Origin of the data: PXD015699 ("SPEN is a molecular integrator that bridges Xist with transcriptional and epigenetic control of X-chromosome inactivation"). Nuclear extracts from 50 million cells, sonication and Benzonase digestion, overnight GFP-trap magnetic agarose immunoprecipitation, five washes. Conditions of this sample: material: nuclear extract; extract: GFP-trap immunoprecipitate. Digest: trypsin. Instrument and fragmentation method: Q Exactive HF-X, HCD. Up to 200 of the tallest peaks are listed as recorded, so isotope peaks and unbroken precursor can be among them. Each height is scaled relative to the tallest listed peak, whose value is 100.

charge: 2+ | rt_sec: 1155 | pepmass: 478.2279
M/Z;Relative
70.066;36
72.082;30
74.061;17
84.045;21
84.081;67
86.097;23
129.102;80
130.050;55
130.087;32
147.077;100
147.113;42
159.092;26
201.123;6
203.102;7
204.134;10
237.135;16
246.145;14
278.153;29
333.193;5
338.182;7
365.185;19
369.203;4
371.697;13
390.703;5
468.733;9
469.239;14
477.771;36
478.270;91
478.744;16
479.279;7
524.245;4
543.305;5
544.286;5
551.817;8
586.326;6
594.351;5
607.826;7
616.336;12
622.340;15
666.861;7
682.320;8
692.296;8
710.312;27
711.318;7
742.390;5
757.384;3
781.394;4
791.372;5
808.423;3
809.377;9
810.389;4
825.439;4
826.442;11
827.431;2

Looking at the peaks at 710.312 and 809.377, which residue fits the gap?
It works out to 99.065, which fits valine (V) (residue mass 99.068).

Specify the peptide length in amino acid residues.
A total of 9 residues.

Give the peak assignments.
147.077 = y1, 246.145 = y2, 237.135 = b2, 338.182 = b3, 524.245 = b5, 710.312 = b7, 809.377 = b8, 130.050 = y1-NH3, 692.296 = b7-H2O, 791.372 = b8-H2O, 682.320 = a7, 72.082 = immonium V, 74.061 = immonium T, 84.045 = immonium E-H2O, 711.318 = b7 M+1

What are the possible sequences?
VHTGEGEVQ (confidence 99%)

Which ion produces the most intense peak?
The peak at m/z 147.077 belongs to y1, i.e. the last residue (Q), charge 1+.

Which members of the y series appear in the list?
y1 and y2.

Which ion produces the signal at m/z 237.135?
You are looking at b2 at m/z 237.135, which corresponds to the first 2 residues (VH), charge 1+.

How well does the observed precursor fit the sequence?
Calculated m/z 478.2276 implies an error of +0.6 ppm.